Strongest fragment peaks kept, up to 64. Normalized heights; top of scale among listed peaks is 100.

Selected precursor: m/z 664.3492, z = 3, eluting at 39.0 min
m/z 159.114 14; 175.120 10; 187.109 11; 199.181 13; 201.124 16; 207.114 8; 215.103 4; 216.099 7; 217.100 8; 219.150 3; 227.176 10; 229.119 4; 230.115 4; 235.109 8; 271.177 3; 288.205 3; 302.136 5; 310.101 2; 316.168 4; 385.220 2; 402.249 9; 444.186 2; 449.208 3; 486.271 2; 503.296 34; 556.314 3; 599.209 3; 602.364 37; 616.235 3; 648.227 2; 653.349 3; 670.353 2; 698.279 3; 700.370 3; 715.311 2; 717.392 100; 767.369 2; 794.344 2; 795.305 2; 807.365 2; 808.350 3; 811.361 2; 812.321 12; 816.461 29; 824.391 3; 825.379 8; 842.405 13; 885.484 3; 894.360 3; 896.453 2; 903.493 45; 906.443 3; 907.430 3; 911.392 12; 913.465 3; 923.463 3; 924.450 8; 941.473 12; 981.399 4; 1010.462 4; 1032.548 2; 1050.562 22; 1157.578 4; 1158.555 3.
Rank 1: ILSQNNN[+0.9840]GVFSVDVTNLR
Match confidence: moderate
Could also be: ILSQNN[+0.9840]NGVFSVDVTNLR - very weak
Too few site-determining ions to place the modification firmly.
From protein: Polymeric immunoglobulin receptor (PIGR, A0A9L0T780) | Residues: 398-415 | Species: Equus caballus | Observed mass: 1990.026 Da
Assigned peaks (first sequence):
- y1, 175.120
- y2, 288.205
- y3, 402.249
- y4, 503.296
- y5, 602.364
- y6, 717.392
- y7, 816.461
- y8, 903.493
- y9, 1050.562
- b2, 227.176
- b5, 556.314
- b6, 670.353
- b8, 842.405
- b9, 941.473
- y2-NH3, 271.177
- y3-NH3, 385.220
- y4-NH3, 486.271
- y6-NH3, 700.370
- y8-H2O, 885.484
- y9-H2O, 1032.548
- b7-H2O, 767.369
- b8-H2O, 824.391
- b8-NH3, 825.379
- b9-H2O, 923.463
- b9-NH3, 924.450
- b11-NH3, 1158.555
- a2, 199.181
- int SV-CO, 159.114
- int SV, 187.109
- int LS, 201.124
- int FS-CO, 207.114
- int VD, 215.103
- int SQ, 216.099
- int FS-H2O, 217.100
- int FS, 235.109
- int SVD, 302.136
- int SQNN, 444.186
- int FSVD, 449.208

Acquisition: The material is from Equus caballus. Recorded for this sample: material: airway mucus from bronchoalveolar lavage fluid; extract: Alcian Blue precipitated mucus pellet, FASP tryptic digest. Digestion enzyme: trypsin. Tandem mass spectra were obtained on Q Exactive HF by means of HCD fragmentation.